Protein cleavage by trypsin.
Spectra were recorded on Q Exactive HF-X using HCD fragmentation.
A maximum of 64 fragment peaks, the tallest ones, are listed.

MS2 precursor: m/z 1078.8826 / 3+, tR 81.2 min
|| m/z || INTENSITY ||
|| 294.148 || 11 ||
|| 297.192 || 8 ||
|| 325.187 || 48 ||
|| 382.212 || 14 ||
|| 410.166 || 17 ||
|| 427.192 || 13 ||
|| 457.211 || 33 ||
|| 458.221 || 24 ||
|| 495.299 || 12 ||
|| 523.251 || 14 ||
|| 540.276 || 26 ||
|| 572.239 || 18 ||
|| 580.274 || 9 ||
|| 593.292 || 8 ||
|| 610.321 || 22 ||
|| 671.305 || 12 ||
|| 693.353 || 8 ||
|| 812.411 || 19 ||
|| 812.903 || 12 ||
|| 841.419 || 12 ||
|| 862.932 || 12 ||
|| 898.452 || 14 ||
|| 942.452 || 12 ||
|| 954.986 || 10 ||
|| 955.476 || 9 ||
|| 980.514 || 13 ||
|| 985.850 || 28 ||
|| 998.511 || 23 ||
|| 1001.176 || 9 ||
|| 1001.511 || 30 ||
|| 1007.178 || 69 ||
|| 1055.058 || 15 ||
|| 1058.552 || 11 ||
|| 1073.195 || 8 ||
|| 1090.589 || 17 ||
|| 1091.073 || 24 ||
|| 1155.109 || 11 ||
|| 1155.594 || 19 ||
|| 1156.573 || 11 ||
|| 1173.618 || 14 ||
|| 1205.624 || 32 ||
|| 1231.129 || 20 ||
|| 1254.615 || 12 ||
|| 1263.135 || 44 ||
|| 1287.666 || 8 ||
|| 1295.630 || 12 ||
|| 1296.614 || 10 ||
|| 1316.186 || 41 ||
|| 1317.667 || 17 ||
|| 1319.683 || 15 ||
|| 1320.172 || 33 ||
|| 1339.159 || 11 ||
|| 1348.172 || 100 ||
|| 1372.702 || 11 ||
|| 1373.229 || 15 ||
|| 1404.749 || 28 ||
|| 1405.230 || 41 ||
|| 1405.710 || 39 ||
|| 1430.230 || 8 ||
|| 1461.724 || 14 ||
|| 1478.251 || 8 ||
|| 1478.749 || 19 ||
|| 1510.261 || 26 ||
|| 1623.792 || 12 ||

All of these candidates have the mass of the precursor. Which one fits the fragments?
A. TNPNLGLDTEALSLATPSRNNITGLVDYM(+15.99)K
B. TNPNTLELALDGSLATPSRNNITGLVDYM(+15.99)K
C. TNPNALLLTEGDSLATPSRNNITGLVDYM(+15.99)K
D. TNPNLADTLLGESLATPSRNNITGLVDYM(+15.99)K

Best fit: A

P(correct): 0.99
Annotated peaks:
  294.148 y2
  325.187 internal-PNL
  410.166 b4-NH3
  427.192 b4
  457.211 y3
  523.251 b5-NH3
  540.276 b5
  572.239 y4
  580.274 b6-NH3
  610.321 internal-PNLGLD
  671.305 y5
  693.353 b7-NH3
  812.411 y14(2+)
  841.419 y7
  862.932 y15(2+)
  898.452 y16(2+)
  942.452 y8
  954.986 y17(2+)
  998.511 y18(2+)
  1007.178 y28(3+)
  1055.058 y19(2+)
  1073.195 prec-NH3(3+)
  1090.589 y20(2+)
  1155.109 y21(2+)
  1173.618 y22-CH4SO(2+)
  1205.624 y22(2+)
  1231.129 y23-CH4SO(2+)
  1254.615 y23-NH3(2+)
  1263.135 y23(2+)
  1287.666 y24-CH4SO(2+)
  1316.186 y25-CH4SO(2+)
  1319.683 y24(2+)
  1339.159 y25-H2O(2+)
  1348.172 y25(2+)
  1404.749 y26(2+)
  1461.724 y27(2+)
  1510.261 y28(2+)
  1623.792 y14